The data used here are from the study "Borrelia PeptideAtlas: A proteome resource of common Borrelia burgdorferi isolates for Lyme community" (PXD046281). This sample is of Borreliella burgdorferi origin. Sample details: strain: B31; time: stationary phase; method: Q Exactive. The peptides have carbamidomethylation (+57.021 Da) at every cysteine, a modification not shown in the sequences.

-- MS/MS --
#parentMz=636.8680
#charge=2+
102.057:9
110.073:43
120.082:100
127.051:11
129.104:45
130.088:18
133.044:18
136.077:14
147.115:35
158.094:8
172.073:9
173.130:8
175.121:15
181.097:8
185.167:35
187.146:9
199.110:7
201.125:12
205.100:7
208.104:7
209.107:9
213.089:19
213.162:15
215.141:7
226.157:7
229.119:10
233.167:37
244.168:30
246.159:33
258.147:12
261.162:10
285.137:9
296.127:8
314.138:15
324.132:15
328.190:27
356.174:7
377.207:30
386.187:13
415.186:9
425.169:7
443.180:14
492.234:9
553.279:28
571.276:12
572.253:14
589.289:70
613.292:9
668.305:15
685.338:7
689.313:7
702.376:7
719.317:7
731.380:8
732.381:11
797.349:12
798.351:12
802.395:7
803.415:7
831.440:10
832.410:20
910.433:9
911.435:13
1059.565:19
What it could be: unknown
Neutral mass: 1271.721 Da